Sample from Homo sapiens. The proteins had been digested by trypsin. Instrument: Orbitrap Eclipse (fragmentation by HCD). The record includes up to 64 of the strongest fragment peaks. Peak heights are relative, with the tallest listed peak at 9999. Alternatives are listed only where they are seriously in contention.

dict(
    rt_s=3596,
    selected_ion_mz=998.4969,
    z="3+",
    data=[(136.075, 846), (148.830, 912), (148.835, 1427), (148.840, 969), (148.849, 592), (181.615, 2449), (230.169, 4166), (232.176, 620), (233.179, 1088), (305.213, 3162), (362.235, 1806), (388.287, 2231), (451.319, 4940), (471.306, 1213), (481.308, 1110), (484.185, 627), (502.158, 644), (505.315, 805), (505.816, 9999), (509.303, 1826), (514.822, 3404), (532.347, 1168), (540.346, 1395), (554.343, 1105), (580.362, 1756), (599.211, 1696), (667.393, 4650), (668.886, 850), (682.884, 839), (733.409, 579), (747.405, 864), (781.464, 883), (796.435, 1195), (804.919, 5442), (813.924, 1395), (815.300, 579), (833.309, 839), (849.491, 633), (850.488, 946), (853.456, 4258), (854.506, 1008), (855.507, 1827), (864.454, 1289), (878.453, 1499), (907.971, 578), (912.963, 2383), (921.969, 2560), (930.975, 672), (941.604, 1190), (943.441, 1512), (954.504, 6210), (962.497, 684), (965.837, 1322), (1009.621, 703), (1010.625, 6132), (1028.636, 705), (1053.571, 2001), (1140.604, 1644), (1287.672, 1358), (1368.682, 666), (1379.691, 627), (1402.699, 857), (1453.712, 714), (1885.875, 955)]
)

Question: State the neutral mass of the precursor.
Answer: From (m/z − 1.00728) × 3 we get 2992.469 Da.

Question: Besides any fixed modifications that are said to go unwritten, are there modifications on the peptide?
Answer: Yes, this peptide has a TMTpro tag on the N-terminus, a TMTpro tag on K3, phosphorylation on S4, carbamidomethylation on C7 and a TMTpro tag on K18.

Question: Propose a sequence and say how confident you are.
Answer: [TMTpro]-GFK[TMTpro]S[Phospho]PPC[Carbamidomethyl]EDFSVTGESEK[TMTpro] (confidence 99%)

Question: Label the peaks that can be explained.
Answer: cleaved tag = 305.213, b1 = 362.235, y1 = 451.319, b3++ = 471.306, a2 = 481.308, int PPC[Carbamidomethyl]E = 484.185, int PC[Carbamidomethyl]ED = 502.158, b4-H3PO4++ = 505.816, b2 = 509.303, b5-H3PO4++ = 554.343, y2 = 580.362, int PPC[Carbamidomethyl]ED = 599.211, y3 = 667.393, b7-H3PO4++ = 682.884, b8-H3PO4++ = 747.405, y4 = 796.435, b9-H3PO4++ = 804.919, y5 = 853.456, b10-H3PO4++ = 878.453, b11-H3PO4++ = 921.969, b3 = 941.604, y14++ = 943.441, y6 = 954.504, prec-H3PO4+++ = 965.837, b4-H3PO4 = 1010.625, y7 = 1053.571, y8 = 1140.604, y9 = 1287.672, y10 = 1402.699, y14 = 1885.875

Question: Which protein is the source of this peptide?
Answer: Microtubule-associated protein 1A (MAP1A, P78559), residues 906 to 923.